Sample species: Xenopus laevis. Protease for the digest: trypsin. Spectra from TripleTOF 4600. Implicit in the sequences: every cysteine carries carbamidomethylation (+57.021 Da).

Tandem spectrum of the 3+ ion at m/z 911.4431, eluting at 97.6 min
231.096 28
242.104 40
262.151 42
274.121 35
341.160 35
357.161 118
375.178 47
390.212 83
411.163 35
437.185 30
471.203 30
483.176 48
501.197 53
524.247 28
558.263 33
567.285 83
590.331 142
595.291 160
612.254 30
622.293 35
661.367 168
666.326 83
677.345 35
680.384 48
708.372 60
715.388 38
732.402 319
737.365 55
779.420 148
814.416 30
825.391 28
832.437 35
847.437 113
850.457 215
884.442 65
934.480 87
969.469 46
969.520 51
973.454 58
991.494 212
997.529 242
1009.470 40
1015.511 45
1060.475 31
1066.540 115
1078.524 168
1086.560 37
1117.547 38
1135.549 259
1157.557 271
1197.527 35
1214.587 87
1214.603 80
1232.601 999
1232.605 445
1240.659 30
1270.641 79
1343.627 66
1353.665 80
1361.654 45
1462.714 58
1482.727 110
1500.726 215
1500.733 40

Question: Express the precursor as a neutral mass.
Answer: 2731.307 Da, i.e. (m/z − 1.00728) × 3.

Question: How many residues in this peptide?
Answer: It contains 27 residues.

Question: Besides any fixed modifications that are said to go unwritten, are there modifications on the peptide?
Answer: No, none to report.

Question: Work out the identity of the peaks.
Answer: y2 +SR (262.15), y3 +Q (390.21), y5 +SI (590.33), y6 +A (661.37), y7 +A (732.40), y8 +D (847.44), y9 +S (934.48), y10 +G (991.49), y11 +S (1078.52), y12 +G (1135.55), y13 +P (1232.60), y14 +E (1361.65), y15 +T (1462.71), b6 (595.29), b7 +I (708.37), b8 +A (779.42), b9 +A (850.46), b10 +F (997.53), b11 +C (1157.56), b12 +L (1270.64), b14 +TE (1500.73), y7-NH3 (715.39), y12-H2O (1117.55), y13-H2O (1214.59), y14-H2O (1343.63), b9-H2O (832.44), b13-H2O (1353.67), b13-H2O++ (677.35), b14-H2O (1482.73), a7 (680.38), a10 (969.52), int PGSGSD (501.20)

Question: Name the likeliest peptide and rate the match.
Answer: LASGEHIAAFCLTEPGSGSDAASIQSR
How sure: 0.99
Close rivals: none found

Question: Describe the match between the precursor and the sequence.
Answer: Since the calculated m/z is 911.4363, the error works out to +7.4 ppm.

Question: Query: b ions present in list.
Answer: b6, b7, b8, b9, b10, b11, b12 and b14.

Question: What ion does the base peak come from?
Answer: The peak at m/z 1232.601 is y13: the last 13 residues (PGSGSDAASIQSR), charge 1+.

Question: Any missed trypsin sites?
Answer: None were missed.